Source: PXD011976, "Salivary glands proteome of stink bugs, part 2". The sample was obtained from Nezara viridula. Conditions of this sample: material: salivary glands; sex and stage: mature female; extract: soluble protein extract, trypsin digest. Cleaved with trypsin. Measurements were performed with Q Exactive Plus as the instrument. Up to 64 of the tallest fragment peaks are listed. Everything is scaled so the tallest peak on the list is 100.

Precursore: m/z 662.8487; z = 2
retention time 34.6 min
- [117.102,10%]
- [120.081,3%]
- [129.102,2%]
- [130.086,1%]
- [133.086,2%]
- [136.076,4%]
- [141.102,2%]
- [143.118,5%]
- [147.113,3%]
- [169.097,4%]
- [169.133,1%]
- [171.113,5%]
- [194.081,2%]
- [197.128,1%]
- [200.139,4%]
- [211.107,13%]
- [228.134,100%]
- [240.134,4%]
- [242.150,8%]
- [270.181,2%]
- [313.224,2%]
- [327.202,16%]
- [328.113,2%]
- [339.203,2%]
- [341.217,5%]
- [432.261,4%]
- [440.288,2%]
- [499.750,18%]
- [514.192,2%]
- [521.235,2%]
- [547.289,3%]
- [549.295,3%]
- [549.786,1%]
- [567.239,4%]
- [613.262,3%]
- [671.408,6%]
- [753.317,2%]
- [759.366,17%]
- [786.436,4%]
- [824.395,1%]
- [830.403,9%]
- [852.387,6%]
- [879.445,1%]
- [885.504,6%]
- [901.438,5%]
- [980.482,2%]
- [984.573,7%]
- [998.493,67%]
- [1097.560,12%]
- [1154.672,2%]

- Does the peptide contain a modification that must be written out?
  No, none to report.

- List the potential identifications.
  VQVPAAPDDWVK
Confidence in the match: near certain, 99%

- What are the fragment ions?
    129.102 y1-H2O
  130.086 y1-NH3
  141.102 internal PA-CO
  147.113 y1
  169.097 internal PA
  169.133 internal VP-CO
  197.128 internal VP
  200.139 a2
  211.107 b2-NH3
  228.134 b2
  240.134 internal PAA
  327.202 b3
  328.113 internal PDD
  339.203 internal VPAA
  432.261 y3
  499.750 y9++
  514.192 internal PDDW
  547.289 y4
  567.239 internal PAAPDD
  613.262 internal PDDWV
  759.366 y6
  830.403 y7
  901.438 y8
  980.482 y9-H2O
  998.493 y9
  1097.560 y10